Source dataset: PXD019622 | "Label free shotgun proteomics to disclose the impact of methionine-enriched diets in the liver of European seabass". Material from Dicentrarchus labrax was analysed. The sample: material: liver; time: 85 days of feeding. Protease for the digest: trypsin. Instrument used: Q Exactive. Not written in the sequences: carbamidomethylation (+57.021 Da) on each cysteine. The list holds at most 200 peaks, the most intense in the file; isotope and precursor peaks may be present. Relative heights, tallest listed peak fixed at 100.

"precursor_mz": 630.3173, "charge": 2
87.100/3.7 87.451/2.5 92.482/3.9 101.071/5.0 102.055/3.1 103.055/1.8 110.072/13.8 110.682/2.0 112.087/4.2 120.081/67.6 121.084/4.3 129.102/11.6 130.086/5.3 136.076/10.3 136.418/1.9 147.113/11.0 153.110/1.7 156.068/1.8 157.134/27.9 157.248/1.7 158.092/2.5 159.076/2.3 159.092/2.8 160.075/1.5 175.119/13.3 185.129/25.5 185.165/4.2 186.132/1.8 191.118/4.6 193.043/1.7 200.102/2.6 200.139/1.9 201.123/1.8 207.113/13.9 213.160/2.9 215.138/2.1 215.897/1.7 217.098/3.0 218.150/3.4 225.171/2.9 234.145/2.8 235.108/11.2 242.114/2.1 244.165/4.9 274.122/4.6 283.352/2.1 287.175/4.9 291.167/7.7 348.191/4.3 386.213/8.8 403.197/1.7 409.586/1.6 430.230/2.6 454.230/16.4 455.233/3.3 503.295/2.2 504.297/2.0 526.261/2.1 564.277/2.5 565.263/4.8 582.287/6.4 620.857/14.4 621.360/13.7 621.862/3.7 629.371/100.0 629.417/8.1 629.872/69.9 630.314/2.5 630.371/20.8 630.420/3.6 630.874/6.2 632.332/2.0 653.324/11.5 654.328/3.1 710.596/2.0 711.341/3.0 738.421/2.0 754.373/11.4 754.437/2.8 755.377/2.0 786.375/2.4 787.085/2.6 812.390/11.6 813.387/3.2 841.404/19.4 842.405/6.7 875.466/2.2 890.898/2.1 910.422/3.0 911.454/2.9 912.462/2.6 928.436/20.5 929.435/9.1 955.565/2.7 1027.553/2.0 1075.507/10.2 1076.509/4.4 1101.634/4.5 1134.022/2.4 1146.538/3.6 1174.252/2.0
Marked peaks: F immonium at 120.081; a2 at 157.134; b2 at 185.129; y9 at 928.436; y8 at 841.404; y4 at 454.230; int. FS-CO at 207.113; y1-H2O at 129.102; y6 at 653.324; y7 at 754.373; int. FS at 235.108; y1 at 147.113; Y immonium at 136.076; y10 at 1075.507; y9 iso1 at 929.435; y3 at 291.167; y8 iso1 at 842.405; y5 at 582.287; y1-NH3 at 130.086; Q immonium at 101.071; y5-NH3 at 565.263; y10 iso1 at 1076.509; F immonium iso1 at 121.084; y11 at 1146.538; y4 iso1 at 455.233; y6 iso1 at 654.328; y9-H2O at 910.422; int. FS-H2O at 217.098; y2 at 234.145; int. AQ at 200.102; precursor 2+ at 630.314; y5-H2O at 564.277; y7 iso1 at 755.377; b2 iso1 at 186.132
Candidate sequences: {"LAFSSTAQYGSK": 0.99}
Modifications: none; Elemental formula: C56H86N14O19; Error: +0.5 ppm; Explained intensity: 45%; Observed mass: 1258.620 Da; Order not fixed by the main ion series: none